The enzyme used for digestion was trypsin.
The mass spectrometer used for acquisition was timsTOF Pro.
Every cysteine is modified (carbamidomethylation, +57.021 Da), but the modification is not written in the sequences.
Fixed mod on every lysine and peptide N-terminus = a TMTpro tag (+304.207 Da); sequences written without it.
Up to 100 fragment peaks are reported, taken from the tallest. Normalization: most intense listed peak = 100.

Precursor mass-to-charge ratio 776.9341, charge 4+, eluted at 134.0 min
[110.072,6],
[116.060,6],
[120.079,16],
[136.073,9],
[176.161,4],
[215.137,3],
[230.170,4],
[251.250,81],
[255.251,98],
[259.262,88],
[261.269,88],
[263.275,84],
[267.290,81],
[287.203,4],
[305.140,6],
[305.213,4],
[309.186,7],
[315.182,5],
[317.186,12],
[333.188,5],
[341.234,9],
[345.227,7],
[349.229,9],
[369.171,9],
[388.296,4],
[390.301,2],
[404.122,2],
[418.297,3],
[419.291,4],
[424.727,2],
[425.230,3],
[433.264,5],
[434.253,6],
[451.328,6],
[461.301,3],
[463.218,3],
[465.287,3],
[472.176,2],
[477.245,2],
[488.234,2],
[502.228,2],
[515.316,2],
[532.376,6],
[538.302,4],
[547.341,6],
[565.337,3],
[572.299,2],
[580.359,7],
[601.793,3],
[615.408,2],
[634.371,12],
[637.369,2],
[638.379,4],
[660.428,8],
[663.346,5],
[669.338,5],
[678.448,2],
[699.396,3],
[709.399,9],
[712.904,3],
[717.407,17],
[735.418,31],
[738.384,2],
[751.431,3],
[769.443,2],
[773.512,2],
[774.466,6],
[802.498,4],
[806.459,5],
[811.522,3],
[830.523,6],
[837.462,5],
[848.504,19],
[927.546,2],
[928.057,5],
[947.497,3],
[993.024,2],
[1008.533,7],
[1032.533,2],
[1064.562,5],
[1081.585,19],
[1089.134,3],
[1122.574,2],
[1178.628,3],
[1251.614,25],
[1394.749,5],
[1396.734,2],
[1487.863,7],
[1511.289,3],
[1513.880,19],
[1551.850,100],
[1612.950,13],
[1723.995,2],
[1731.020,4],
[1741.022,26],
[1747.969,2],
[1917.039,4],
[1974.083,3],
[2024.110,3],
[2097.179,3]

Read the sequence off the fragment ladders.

Neutral mass 3103.707 Da (precursor m/z 776.9341, 4+).

y series, read from the C-terminus, starting from water plus a proton (19.018):
y2 580.359: +561.341 = a gap that may be E + K(+304.21) (this step gives no order)
y3 709.399: +129.040 = E
y4 837.462: +128.063 = Q
y6 1081.585: +244.123 = a gap that may be F + P, or L/I + M (this step gives no order)
y7 1513.880: +432.295 = K(+304.21)
y8 1612.950: +99.070 = V
y9 1741.022: +128.072 = Q
y 2097.179: +356.157 = an unresolved gap
From the end of the y ladder to the whole peptide (MH+): 1007.54 = an unresolved gap

b series, read from the N-terminus, beginning at a proton (1.007):
b1 434.253: +433.246 = E with the terminal +304.21
b2 547.341: +113.088 = L/I
b3 634.371: +87.030 = S
b4 735.418: +101.047 = T
b5 848.504: +113.086 = L/I
b6 1008.533: +160.029 = C(+57.02)
b7 1122.574: +114.041 = N
b8 1251.614: +129.040 = E
b 2024.110: +772.496 = an unresolved gap

Between the cleavages of b 1251.614 and y 1741.022, by the precursor mass: 113.09 = L/I

Reading, N- to C-terminus: ELSTLCNELQVK(244.123 Da)QE(561.341 Da) (unresolved stretches are given as masses). L stands for leucine or isoleucine, which have the same mass.

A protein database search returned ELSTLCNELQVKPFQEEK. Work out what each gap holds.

- PF: calculated 244.121, observed 244.123
- EK(tmtpro): calculated 561.345, observed 561.341
The whole peptide comes to 3103.705 Da, against 3103.707 measured.

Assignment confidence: very strong
Fragment ions:
| m/z | ion |
|---|---|
| 120.079 | imm F |
| 305.213 | whole tag |
| 404.122 | internal CNE |
| 434.253 | b1 |
| 502.228 | internal PFQE |
| 547.341 | b2 |
| 580.359 | y2 |
| 634.371 | b3 |
| 709.399 | y3 |
| 717.407 | b4-H2O |
| 735.418 | b4 |
| 837.462 | y4 |
| 848.504 | b5 |
| 927.546 | y10(2+) |
| 1008.533 | b6 |
| 1064.562 | y6-NH3 |
| 1081.585 | y6 |
| 1122.574 | b7 |
| 1251.614 | b8 |
| 1513.880 | y7 |
| 1612.950 | y8 |
| 1723.995 | y9-NH3 |
| 1741.022 | y9 |
| 2024.110 | b12 |
| 2097.179 | y12 |